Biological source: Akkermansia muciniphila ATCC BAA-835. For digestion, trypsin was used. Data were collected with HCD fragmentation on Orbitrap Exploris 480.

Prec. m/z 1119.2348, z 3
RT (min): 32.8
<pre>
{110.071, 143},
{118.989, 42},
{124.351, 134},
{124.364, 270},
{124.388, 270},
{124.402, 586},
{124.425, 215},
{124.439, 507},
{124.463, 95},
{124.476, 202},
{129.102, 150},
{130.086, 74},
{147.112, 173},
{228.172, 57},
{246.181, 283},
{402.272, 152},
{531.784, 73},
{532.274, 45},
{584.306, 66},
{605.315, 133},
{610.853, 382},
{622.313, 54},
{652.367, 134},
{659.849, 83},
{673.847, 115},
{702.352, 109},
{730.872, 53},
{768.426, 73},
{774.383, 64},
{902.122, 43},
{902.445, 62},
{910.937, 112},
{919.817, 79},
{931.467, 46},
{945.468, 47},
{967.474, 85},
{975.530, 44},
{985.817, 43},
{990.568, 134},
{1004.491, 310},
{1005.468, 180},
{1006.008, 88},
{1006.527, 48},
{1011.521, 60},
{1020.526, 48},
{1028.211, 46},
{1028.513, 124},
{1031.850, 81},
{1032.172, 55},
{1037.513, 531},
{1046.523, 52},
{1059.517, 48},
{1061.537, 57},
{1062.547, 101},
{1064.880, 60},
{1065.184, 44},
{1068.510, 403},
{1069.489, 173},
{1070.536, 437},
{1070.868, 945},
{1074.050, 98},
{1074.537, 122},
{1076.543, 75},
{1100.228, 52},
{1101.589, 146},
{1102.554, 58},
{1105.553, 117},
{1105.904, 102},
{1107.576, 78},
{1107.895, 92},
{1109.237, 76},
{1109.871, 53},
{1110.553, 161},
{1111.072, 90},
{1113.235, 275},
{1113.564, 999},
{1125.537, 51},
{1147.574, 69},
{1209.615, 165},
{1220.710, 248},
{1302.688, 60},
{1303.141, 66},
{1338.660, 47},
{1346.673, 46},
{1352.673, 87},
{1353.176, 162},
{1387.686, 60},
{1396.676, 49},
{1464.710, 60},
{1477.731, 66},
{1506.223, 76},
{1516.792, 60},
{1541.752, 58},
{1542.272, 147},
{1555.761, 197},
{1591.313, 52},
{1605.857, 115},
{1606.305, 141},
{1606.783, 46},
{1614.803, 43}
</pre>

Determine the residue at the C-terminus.
Lysine, K.

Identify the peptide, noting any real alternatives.
* HGEAARMPLVFHGGSGSELSDIREAVSYGVVK	0.99

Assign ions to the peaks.
1113.564 precursor-NH3³⁺; 1068.510 b_21²⁺; 610.853 y_11²⁺; 246.181 y_2; 1113.235 precursor-H2O³⁺; 1220.710 y_11; 1555.761 b_30²⁺; 147.112 y_1; 1209.615 b_11; 1353.176 b_26²⁺+i; 402.272 y_4; 129.102 y_1-H2O; 110.071 imm H; 652.367 y_6; 605.315 b_11²⁺; 673.847 b_12²⁺; 910.937 b_18²⁺; 702.352 b_13²⁺; 1062.547 b_10; 1074.050 y_21²⁺; 1352.673 b_26²⁺; 967.474 b_19²⁺; 659.849 y_12-NH3²⁺; 1506.223 b_29²⁺; 130.086 y_1-NH3; 531.784 b_10²⁺; 768.426 y_14²⁺; 1147.574 y_22²⁺; 1477.731 b_28²⁺; 1303.141 b_25²⁺; 774.383 b_15²⁺; 1387.686 b_27-NH3²⁺; 1516.792 y_29²⁺; 228.172 y_2-H2O; 622.313 b_6; 730.872 b_14²⁺; 945.468 b_9-H2O; 1346.673 b_12